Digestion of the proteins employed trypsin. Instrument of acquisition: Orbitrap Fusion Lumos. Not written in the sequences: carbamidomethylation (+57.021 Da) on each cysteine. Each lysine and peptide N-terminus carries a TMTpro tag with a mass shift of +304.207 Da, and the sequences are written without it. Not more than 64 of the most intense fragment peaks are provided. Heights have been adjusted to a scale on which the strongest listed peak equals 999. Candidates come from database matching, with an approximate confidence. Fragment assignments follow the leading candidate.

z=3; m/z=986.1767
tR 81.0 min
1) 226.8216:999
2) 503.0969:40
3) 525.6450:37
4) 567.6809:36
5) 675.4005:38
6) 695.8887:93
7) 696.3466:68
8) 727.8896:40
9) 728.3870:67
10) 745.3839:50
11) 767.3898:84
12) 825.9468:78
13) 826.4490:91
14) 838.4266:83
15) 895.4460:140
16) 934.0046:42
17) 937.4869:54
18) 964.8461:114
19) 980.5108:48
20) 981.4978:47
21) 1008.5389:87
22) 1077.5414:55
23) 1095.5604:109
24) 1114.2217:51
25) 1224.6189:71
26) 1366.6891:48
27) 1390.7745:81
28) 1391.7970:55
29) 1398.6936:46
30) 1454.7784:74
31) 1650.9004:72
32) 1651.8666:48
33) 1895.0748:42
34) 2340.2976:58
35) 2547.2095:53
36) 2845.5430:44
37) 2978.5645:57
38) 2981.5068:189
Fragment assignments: 1454.7784: y9 | 727.8896: y9^2+ | 696.3466: b3 +EFD | 767.3898: b4 +A | 838.4266: b5 +A | 895.4460: b6 +G | 1008.5389: b7 +I | 1095.5604: b8 +S | 1390.7745: y9-CH4SO | 695.8887: y9-CH4SO^2+ | 1650.9004: y11-CH4SO | 1077.5414: b8-H2O | 1224.6189: b9-H2O | 964.8461: p-CH4SO^3+ | 980.5108: p-NH3^3+ | 728.3870: y9^2+ 13C
Assignment: EFDAAGISFPYPQM[+15.9949]DVNFKR (0.90)
Modified residues: oxidation on M14 | Elemental formula: C123[13C]14H204N28[15N]4O38S | Calculated monoisotopic mass: 2955.5086 Da | Precursor mass error: -0.1 ppm | Matched intensity: 37% | Bonds covered: 7 of 19 | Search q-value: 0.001 | Neutral mass: 2955.508 Da | Residues the ladder does not order: E1-D3, F9-Y11, P12-R20